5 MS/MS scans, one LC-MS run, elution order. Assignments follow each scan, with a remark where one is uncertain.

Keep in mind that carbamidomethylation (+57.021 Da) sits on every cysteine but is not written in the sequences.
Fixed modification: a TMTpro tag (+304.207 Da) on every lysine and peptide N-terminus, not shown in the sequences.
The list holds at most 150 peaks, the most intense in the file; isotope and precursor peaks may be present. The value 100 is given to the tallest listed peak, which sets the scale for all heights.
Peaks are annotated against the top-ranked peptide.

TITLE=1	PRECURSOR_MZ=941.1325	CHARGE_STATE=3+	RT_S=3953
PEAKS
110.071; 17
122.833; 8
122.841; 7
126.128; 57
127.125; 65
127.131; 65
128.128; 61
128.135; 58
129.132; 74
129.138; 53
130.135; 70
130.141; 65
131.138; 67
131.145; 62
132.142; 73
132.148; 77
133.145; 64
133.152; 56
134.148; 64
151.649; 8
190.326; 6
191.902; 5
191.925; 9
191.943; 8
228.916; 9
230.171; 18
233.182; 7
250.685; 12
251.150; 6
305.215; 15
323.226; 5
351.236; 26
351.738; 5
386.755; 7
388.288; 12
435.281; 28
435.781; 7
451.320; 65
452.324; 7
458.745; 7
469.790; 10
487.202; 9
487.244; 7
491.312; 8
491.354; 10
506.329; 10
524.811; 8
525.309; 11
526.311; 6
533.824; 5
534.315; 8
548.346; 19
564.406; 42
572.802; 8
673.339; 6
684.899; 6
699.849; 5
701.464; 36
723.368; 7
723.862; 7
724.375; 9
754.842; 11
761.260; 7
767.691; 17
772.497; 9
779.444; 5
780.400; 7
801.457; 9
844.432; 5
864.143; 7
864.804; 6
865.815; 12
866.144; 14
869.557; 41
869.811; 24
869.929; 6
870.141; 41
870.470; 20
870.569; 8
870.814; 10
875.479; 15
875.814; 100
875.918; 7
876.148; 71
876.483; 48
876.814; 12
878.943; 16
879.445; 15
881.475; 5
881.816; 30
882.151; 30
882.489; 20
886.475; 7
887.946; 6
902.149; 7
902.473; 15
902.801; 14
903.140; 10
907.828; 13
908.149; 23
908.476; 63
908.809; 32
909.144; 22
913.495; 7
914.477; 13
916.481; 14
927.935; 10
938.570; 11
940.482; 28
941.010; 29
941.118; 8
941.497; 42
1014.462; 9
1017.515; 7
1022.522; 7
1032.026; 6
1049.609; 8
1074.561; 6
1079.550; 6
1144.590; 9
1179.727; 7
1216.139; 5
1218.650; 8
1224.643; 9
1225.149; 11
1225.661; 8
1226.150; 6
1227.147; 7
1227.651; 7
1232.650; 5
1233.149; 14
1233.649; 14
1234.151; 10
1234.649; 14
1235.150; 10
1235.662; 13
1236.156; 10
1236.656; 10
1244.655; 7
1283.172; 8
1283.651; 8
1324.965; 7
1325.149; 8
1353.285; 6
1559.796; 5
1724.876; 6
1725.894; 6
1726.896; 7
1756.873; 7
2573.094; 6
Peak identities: 451.32 (y(1) +K), 564.41 (y(2) +L), 701.46 (y(3) +H), 351.24 (y(3)^2+), 772.50 (y(4) +A), 386.76 (y(4)^2+), 869.56 (y(5) +P), 435.28 (y(5)^2+), 548.35 (b(2) +SR), 1014.46 (b(6)), 938.57 (y(6)-H3PO4), 469.79 (y(6)-H3PO4^2+), 533.82 (y(7)-H3PO4^2+), 1179.73 (y(8)-H3PO4), 801.46 (b(5)-H3PO4), 916.48 (b(6)-H3PO4), 458.75 (b(6)-H3PO4^2+), 723.37 (b(11)-H3PO4^2+), 908.15 (precursor-H3PO4^3+), 110.07 (immonium H), 305.22 (intact tag), 126.13 (reporter), 127.13 (reporter), 127.13 (reporter), 128.13 (reporter), 128.14 (reporter), 129.13 (reporter), 129.14 (reporter), 130.14 (reporter), 130.14 (reporter), 131.14 (reporter), 131.15 (reporter), 132.14 (reporter), 132.15 (reporter), 133.15 (reporter), 133.15 (reporter), 134.15 (reporter), 351.74 (y(3)^2+ iso1), 435.78 (y(5)^2+ iso1), 452.32 (y(1) iso1), 908.48 (precursor-H3PO4^3+ iso1), 908.81 (precursor-H3PO4^3+ iso2), 909.14 (precursor-H3PO4^3+ iso3)
Peptide matches:
1) SRPSS[Phospho]DLNNSTLQS[Phospho]PAHLK picked at isotope +1, tentative, 60%
2) SRPS[Phospho]SDLNNSTLQS[Phospho]PAHLK picked at isotope +1, doubtful, 30%
The fragments leave the site open.
Neutral mass: 2820.376 Da (M+1 peak)

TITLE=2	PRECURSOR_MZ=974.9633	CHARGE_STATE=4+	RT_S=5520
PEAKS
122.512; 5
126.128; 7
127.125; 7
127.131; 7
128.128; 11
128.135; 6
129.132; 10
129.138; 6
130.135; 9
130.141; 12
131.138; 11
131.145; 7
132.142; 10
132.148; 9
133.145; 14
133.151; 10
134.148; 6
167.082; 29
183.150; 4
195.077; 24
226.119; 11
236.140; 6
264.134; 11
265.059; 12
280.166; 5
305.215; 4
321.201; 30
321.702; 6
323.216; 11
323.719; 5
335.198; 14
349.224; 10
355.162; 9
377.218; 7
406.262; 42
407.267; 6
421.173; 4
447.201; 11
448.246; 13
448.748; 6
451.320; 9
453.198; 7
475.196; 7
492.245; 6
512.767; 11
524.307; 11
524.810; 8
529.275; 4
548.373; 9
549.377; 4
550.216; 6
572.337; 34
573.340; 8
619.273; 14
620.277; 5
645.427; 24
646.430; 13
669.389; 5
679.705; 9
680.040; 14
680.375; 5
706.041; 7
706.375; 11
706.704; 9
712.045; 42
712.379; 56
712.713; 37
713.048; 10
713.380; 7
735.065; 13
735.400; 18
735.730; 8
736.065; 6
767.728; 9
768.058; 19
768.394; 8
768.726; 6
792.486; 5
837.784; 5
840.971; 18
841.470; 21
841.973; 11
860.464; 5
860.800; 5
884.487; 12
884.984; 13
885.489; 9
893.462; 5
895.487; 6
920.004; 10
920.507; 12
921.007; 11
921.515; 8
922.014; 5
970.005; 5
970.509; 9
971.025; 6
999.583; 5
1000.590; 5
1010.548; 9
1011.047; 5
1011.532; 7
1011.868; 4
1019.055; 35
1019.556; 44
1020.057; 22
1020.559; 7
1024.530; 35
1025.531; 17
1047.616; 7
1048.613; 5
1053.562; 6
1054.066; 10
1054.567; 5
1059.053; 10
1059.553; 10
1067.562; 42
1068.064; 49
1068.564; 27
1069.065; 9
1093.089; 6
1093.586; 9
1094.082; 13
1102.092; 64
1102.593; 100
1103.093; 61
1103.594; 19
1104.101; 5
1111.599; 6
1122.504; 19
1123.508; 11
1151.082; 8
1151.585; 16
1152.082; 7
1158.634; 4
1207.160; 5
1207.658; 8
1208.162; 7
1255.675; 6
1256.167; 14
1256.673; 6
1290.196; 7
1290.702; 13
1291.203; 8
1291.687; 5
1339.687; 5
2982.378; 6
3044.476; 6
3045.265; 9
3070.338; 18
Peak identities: 792.49 (y(7)), 1047.62 (y(10) +PAS), 524.31 (y(10)^2+), 840.97 (y(16)^2+), 884.49 (y(17)^2+ +S), 920.00 (y(18)^2+ +A), 1019.06 (y(20)^2+ +PT), 679.71 (y(20)^3+), 1151.08 (y(22)^2+ +PS[Phospho]), 767.73 (y(22)^3+), 406.26 (b(1) +T), 1122.50 (b(7)), 1010.55 (y(20)-NH3^2+), 1053.56 (y(21)-H3PO4^2+), 1102.09 (y(22)-H3PO4^2+), 1158.63 (y(23)-H3PO4^2+), 1207.16 (y(24)-H3PO4^2+), 572.34 (b(3)-H3PO4), 669.39 (b(4)-H3PO4), 895.49 (b(6)-H3PO4), 1024.53 (b(7)-H3PO4), 453.20 (int(PPEE)), 475.20 (int(PS[Phospho]PL)), 305.22 (intact tag), 126.13 (reporter), 127.13 (reporter), 127.13 (reporter), 128.13 (reporter), 128.14 (reporter), 129.13 (reporter), 129.14 (reporter), 130.14 (reporter), 130.14 (reporter), 131.14 (reporter), 131.15 (reporter), 132.14 (reporter), 132.15 (reporter), 133.15 (reporter), 133.15 (reporter), 134.15 (reporter), 407.27 (b(1) iso1), 524.81 (y(10)^2+ iso1), 573.34 (b(3)-H3PO4 iso1), 680.04 (y(20)^3+ iso1), 680.38 (y(20)^3+ iso2), 768.06 (y(22)^3+ iso1), 768.39 (y(22)^3+ iso2), 768.73 (y(22)^3+ iso3), 841.47 (y(16)^2+ iso1), 841.97 (y(16)^2+ iso2), 884.98 (y(17)^2+ iso1), 885.49 (y(17)^2+ iso2), 920.51 (y(18)^2+ iso1), 921.01 (y(18)^2+ iso2), 921.52 (y(18)^2+ iso3), 1011.05 (y(20)-NH3^2+ iso1), 1019.56 (y(20)^2+ iso1), 1020.06 (y(20)^2+ iso2), 1020.56 (y(20)^2+ iso3), 1025.53 (b(7)-H3PO4 iso1), 1048.61 (y(10) iso1), 1054.07 (y(21)-H3PO4^2+ iso1), 1054.57 (y(21)-H3PO4^2+ iso2), 1102.59 (y(22)-H3PO4^2+ iso1), 1103.09 (y(22)-H3PO4^2+ iso2), 1103.59 (y(22)-H3PO4^2+ iso3), 1123.51 (b(7) iso1), 1151.59 (y(22)^2+ iso1), 1152.08 (y(22)^2+ iso2), 1207.66 (y(24)-H3PO4^2+ iso1), 1208.16 (y(24)-H3PO4^2+ iso2)
Peptide matches:
1) TPS[Phospho]PPEEPS[Phospho]PLPS[Phospho]PTASPNHTLAPASPAPVRPR, confident, 98%
Elemental formula: C156[13C]7H262N43[15N]2O59P3; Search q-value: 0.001; Neutral mass: 3895.824 Da

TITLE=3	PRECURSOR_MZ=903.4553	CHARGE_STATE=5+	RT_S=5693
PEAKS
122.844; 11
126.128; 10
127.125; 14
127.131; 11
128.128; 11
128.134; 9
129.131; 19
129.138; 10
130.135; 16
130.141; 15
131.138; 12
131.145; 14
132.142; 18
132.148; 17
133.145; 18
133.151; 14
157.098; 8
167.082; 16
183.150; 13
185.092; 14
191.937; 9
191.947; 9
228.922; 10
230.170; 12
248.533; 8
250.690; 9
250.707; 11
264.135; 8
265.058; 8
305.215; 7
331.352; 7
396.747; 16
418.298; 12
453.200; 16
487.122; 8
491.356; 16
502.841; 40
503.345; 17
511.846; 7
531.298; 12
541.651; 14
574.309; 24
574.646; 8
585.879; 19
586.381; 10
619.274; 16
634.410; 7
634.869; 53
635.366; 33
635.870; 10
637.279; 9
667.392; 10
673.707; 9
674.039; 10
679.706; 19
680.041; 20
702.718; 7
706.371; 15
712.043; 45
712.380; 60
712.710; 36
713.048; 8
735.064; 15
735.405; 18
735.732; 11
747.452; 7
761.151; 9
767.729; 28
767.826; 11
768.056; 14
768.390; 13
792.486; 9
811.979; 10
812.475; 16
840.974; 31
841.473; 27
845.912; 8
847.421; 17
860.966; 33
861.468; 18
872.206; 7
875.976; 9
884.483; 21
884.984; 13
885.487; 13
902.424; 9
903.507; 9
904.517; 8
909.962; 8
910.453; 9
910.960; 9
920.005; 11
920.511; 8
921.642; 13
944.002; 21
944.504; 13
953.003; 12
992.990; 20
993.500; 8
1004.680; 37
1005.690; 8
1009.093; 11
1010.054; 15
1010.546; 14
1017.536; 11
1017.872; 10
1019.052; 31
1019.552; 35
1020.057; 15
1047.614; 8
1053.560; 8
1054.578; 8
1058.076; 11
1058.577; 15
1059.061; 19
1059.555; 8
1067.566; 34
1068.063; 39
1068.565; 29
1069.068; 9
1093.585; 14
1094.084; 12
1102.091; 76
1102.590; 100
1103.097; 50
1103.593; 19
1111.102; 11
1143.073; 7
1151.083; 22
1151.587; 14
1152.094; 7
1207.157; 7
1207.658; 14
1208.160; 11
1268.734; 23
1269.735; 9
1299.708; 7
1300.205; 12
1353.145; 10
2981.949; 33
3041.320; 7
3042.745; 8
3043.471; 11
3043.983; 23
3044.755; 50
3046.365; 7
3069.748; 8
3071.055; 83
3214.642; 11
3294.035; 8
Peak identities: 792.49 (y(7)), 396.75 (y(7)^2+), 1047.61 (y(10) +PAS), 840.97 (y(16)^2+), 884.48 (y(17)^2+ +S), 920.01 (y(18)^2+ +A), 1019.05 (y(20)^2+ +PT), 679.71 (y(20)^3+), 1151.08 (y(22)^2+ +PS[Phospho]), 767.73 (y(22)^3+), 418.30 (b(1) +I), 921.64 (b(3) +AK), 909.96 (b(10)^2+), 875.98 (y(17)-NH3^2+), 1010.05 (y(20)-H2O^2+), 1053.56 (y(21)-H3PO4^2+), 1102.09 (y(22)-H3PO4^2+), 1207.16 (y(24)-H3PO4^2+), 1004.68 (b(4)-H3PO4), 502.84 (b(4)-H3PO4^2+), 1268.73 (b(6)-H3PO4), 634.87 (b(6)-H3PO4^2+), 860.97 (b(10)-H3PO4^2+), 953.00 (b(12)-H3PO4^2+), 992.99 (b(12)-H2O^2+), 1058.08 (b(14)-H3PO4^2+), 453.20 (int(PPEE)), 305.22 (intact tag), 126.13 (reporter), 127.13 (reporter), 127.13 (reporter), 128.13 (reporter), 128.13 (reporter), 129.13 (reporter), 129.14 (reporter), 130.14 (reporter), 130.14 (reporter), 131.14 (reporter), 131.15 (reporter), 132.14 (reporter), 132.15 (reporter), 133.15 (reporter), 133.15 (reporter), 503.35 (b(4)-H3PO4^2+ iso1), 635.37 (b(6)-H3PO4^2+ iso1), 635.87 (b(6)-H3PO4^2+ iso2), 680.04 (y(20)^3+ iso1), 841.47 (y(16)^2+ iso1), 861.47 (b(10)-H3PO4^2+ iso1), 884.98 (y(17)^2+ iso1), 885.49 (y(17)^2+ iso2), 920.51 (y(18)^2+ iso1), 993.50 (b(12)-H2O^2+ iso1), 1005.69 (b(4)-H3PO4 iso1), 1019.55 (y(20)^2+ iso1), 1020.06 (y(20)^2+ iso2), 1058.58 (b(14)-H3PO4^2+ iso1), 1102.59 (y(22)-H3PO4^2+ iso1), 1103.10 (y(22)-H3PO4^2+ iso2), 1103.59 (y(22)-H3PO4^2+ iso3), 1151.59 (y(22)^2+ iso1), 1152.09 (y(22)^2+ iso2), 1207.66 (y(24)-H3PO4^2+ iso1), 1208.16 (y(24)-H3PO4^2+ iso2), 1269.74 (b(6)-H3PO4 iso1)
Peptide matches:
1) IAKT[Phospho]PS[Phospho]PPEEPSPLPS[Phospho]PTASPNHTLAPASPAPVRPR, leaning, 80%
2) IAKT[Phospho]PS[Phospho]PPEEPSPLPSPT[Phospho]ASPNHTLAPASPAPVRPR, doubtful, 10%
3) none of these, doubtful, 10%
The fragments leave the site open.
Neutral mass: 4512.240 Da

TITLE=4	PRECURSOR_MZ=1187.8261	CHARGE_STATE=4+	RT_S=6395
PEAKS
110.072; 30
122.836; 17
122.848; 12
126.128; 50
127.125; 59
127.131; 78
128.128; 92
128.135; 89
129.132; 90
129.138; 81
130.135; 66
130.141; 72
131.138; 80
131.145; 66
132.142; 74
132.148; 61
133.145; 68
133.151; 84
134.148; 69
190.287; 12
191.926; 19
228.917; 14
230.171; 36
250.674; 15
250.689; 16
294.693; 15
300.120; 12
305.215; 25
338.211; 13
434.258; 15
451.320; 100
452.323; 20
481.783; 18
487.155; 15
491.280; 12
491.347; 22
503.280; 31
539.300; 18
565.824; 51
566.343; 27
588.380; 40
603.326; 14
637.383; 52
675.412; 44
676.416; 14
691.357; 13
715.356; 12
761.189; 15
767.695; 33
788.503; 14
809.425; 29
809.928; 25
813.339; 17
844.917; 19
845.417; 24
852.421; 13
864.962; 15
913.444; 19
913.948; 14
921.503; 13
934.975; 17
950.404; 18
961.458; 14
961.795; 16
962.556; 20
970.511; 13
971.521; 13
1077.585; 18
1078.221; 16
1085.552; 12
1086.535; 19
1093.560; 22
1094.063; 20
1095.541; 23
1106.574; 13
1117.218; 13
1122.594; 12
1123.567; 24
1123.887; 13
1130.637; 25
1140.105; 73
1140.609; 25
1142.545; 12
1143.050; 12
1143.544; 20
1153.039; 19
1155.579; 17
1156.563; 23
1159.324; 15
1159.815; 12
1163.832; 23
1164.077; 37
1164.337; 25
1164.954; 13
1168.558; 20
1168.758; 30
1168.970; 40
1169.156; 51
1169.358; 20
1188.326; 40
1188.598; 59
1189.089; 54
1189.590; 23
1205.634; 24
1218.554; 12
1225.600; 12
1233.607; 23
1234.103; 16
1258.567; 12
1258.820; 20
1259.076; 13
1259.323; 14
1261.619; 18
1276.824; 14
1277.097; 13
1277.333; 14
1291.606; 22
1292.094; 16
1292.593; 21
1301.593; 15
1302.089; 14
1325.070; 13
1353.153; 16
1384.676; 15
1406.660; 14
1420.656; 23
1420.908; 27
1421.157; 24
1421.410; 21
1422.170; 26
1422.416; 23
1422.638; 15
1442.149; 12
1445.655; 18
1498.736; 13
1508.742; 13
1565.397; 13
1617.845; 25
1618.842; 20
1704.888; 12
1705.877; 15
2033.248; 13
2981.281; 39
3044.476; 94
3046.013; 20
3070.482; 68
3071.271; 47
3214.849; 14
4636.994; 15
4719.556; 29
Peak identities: 451.32 (y(1) +K), 588.38 (y(2) +H), 294.69 (y(2)^2+), 675.41 (y(3) +S), 338.21 (y(3)^2+), 788.50 (y(4) +L), 962.56 (y(6) +SS), 481.78 (y(6)^2+), 1077.59 (y(7) +D), 539.30 (y(7)^2+), 1205.63 (y(8) +Q), 603.33 (y(8)^2+), 1617.85 (y(12)), 809.43 (y(12)^2+), 1704.89 (y(13) +S), 1156.56 (y(18)^2+), 1233.61 (y(20)^2+ +GP), 1445.66 (y(23)^2+ +T[Phospho]EN), 434.26 (b(1) +Q[Deamidated]), 503.28 (b(2)-H2O), 715.36 (b(4)-H2O), 852.42 (b(5)-H2O), 864.96 (b(14)-NH3^2+), 921.50 (b(15)-NH3^2+), 300.12 (int(SPD)), 110.07 (immonium H), 305.22 (intact tag), 126.13 (reporter), 127.13 (reporter), 127.13 (reporter), 128.13 (reporter), 128.14 (reporter), 129.13 (reporter), 129.14 (reporter), 130.14 (reporter), 130.14 (reporter), 131.14 (reporter), 131.15 (reporter), 132.14 (reporter), 132.15 (reporter), 133.15 (reporter), 133.15 (reporter), 134.15 (reporter), 452.32 (y(1) iso1), 676.42 (y(3) iso1), 809.93 (y(12)^2+ iso1), 1234.10 (y(20)^2+ iso1), 1618.84 (y(12) iso1), 1705.88 (y(13) iso1)
Peptide matches:
1) Q[Deamidated]SPDHPTLGASVLHIT[Phospho]ENGPTEVDYSPSDIQDSSLSHK, tentative, 55%
2) QSPDHPTLGASVLHIT[Phospho]EN[Deamidated]GPTEVDYSPSDIQDSSLSHK, doubtful, 10%
3) QSPDHPTLGASVLHITENGPTEVDYS[Phospho]PSDIQDSSLSHK picked at isotope +1, doubtful, 5%
4) QSPDHPTLGAS[Phospho]VLHITENGPTEVDYSPSDIQDSSLSHK picked at isotope +1, doubtful, 5%
5) none of these, doubtful, 25%
Neutral mass: 4747.275 Da

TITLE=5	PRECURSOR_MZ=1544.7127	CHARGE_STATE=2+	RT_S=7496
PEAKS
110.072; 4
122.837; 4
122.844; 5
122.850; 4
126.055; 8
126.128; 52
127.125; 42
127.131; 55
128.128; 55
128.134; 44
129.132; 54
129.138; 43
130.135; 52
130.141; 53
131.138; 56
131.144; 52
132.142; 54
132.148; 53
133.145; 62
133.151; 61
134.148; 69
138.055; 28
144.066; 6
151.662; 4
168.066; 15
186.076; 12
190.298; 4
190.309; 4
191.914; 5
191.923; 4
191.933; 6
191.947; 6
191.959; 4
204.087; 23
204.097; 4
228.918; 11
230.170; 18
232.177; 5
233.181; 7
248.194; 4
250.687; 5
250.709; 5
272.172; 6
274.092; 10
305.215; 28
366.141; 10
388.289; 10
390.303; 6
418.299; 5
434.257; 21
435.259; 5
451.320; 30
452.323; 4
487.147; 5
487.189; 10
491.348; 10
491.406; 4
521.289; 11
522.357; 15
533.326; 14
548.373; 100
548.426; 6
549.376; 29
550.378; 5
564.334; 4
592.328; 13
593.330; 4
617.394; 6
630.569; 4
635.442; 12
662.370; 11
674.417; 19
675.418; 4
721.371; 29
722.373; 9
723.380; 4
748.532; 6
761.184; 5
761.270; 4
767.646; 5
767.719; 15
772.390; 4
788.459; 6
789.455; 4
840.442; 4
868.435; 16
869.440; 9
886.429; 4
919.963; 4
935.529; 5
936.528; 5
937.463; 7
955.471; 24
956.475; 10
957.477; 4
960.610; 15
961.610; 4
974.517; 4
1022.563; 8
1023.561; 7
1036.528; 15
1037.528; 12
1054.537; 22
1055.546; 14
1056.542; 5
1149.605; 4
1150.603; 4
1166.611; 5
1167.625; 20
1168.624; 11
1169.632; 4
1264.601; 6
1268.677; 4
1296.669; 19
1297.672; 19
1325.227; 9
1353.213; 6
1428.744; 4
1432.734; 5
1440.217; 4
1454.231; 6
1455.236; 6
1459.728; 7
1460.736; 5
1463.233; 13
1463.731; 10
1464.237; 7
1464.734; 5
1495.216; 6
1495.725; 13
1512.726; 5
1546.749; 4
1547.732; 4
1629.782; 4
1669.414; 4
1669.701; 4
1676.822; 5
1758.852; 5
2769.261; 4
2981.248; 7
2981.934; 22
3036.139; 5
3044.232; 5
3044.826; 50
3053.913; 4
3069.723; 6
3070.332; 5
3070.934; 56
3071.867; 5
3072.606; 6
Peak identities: 451.32 (y(1) +K), 548.37 (y(2) +P), 772.39 (y(4) +GS[Phospho]), 886.43 (y(5) +N), 1264.60 (y(9)), 434.26 (b(1) +E), 521.29 (b(2) +S), 592.33 (b(3) +A), 721.37 (b(4) +E), 868.44 (b(5) +F), 955.47 (b(6) +S), 1054.54 (b(7) +V), 1167.63 (b(8) +L), 1296.67 (b(9) +E), 1459.73 (b(10) +Y), 1546.75 (b(11) +S), 617.39 (y(3)-H3PO4), 674.42 (y(4)-H3PO4), 788.46 (y(5)-H3PO4), 935.53 (y(6)-H3PO4), 1022.56 (y(7)-H3PO4), 1166.61 (y(9)-H3PO4), 937.46 (b(6)-H2O), 1036.53 (b(7)-H2O), 1149.61 (b(8)-H2O), 1758.85 (b(13)-CH4SO), 564.33 (a(3)), 840.44 (a(5)), 1268.68 (a(9)), 305.22 (intact tag), 126.13 (reporter), 127.13 (reporter), 127.13 (reporter), 128.13 (reporter), 128.13 (reporter), 129.13 (reporter), 129.14 (reporter), 130.14 (reporter), 130.14 (reporter), 131.14 (reporter), 131.14 (reporter), 132.14 (reporter), 132.15 (reporter), 133.15 (reporter), 133.15 (reporter), 134.15 (reporter), 435.26 (b(1) iso1), 452.32 (y(1) iso1), 549.38 (y(2) iso1), 550.38 (y(2) iso2), 593.33 (b(3) iso1), 675.42 (y(4)-H3PO4 iso1), 722.37 (b(4) iso1), 723.38 (b(4) iso2), 789.46 (y(5)-H3PO4 iso1), 869.44 (b(5) iso1), 936.53 (y(6)-H3PO4 iso1), 956.48 (b(6) iso1), 957.48 (b(6) iso2), 1023.56 (y(7)-H3PO4 iso1), 1037.53 (b(7)-H2O iso1), 1055.55 (b(7) iso1), 1056.54 (b(7) iso2), 1150.60 (b(8)-H2O iso1), 1168.62 (b(8) iso1), 1169.63 (b(8) iso2), 1297.67 (b(9) iso1), 1460.74 (b(10) iso1)
Peptide matches:
1) ESAEFSVLEYSEM[Oxidation]GSSFNGS[Phospho]PK picked at isotope +2, confident, 99%
Elemental formula: C119[13C]14H203N26[15N]4O49PS; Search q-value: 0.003; Neutral mass: 3087.411 Da (M+2 peak)

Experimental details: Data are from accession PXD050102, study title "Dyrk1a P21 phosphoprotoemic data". Species: Mus musculus. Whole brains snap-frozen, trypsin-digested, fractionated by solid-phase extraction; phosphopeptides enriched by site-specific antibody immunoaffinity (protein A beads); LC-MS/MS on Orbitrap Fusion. Conditions of this sample: material: whole brain; time: postnatal day 21; extract: phosphopeptide immunoaffinity enrichment. The proteins underwent trypsin digestion. Instrument and fragmentation method: Orbitrap Fusion, HCD.